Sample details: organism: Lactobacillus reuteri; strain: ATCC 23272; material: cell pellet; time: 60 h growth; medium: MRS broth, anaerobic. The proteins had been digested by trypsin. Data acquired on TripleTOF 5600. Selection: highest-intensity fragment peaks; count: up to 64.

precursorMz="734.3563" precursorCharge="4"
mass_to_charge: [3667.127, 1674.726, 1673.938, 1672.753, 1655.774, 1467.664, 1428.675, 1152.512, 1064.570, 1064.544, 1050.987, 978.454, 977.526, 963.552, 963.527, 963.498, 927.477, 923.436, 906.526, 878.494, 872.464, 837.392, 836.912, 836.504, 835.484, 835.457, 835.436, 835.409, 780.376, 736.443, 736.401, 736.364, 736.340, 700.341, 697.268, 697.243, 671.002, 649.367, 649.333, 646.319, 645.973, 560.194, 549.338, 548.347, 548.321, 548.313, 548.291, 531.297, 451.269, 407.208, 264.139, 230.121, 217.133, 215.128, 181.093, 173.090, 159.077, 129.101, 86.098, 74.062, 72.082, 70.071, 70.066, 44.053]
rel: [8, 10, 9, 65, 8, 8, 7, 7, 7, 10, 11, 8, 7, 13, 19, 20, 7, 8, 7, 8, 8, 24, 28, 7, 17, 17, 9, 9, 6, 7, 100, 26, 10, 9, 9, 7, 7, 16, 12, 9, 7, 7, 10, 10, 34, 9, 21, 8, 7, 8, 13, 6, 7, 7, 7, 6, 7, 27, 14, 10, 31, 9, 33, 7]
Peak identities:
mz,ion
70.066,Imm-P
72.082,Imm-V
74.062,Imm-T
86.098,Imm-L/I
159.077,internal-TG
407.208,b3
451.269,y3
531.297,y4-NH3
548.291,b9-H2O++
548.321,y4
649.367,y5
736.401,y6
835.457,y7
836.912,b15++
906.526,y8
963.527,y9
1064.570,y10
1428.675,b13
1655.774,b15-NH3
1672.753,b15
Ranked matches:
#1 MKFNTQLIHGGNSEDPTTGAVSTPIYR (0.90)
Modified residues: none | Calculated monoisotopic mass: 2933.4342 Da | Share of listed intensity explained: 50% | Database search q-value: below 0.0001 | Taxon: Limosilactobacillus reuteri | Stretches of unproven order: M1-F3, N4-S13, E14-D15, P16-T17, I25-R27